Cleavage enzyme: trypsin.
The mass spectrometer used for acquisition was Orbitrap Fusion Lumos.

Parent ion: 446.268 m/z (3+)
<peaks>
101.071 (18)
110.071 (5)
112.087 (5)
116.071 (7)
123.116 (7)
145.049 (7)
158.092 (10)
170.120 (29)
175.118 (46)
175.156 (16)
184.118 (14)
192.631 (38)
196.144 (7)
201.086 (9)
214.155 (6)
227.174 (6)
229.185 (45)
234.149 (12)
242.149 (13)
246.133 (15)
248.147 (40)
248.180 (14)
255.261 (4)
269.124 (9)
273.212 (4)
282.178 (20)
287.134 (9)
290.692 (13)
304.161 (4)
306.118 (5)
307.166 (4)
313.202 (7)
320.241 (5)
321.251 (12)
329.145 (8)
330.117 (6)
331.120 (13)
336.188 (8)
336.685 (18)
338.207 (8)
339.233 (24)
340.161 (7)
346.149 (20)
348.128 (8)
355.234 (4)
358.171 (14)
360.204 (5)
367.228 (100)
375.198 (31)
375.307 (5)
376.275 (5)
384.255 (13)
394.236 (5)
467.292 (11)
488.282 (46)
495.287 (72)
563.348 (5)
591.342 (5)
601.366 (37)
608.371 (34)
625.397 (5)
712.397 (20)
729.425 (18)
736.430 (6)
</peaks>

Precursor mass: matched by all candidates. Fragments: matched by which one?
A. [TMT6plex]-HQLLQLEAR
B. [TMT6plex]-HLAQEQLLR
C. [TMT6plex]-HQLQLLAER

C, namely [TMT6plex]-HQLQLLAER. Per candidate, the matched b and y ions number 9 for A, 3 for B and 12 for C.

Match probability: 0.99
Fragment matches: Q immonium = 101.071, H immonium = 110.071, R-17 immonium = 112.087, y1-17 = 158.092, y1 = 175.118, b1(2+) = 184.118, internal AE = 201.086, internal QL-28 = 214.155, internal LL = 227.174, internal QL = 242.149, b2(2+) = 248.147, y2-17 = 287.134, y2 = 304.161, a1 = 339.233, internal LQL = 355.234, y3-17 = 358.171, b4-17(2+) = 360.204, b1 = 367.228, y3 = 375.198, a2 = 467.292, y4 = 488.282, b2 = 495.287, b3-17 = 591.342, y5 = 601.366, b3 = 608.371, y6-17 = 712.397, y6 = 729.425, b4 = 736.430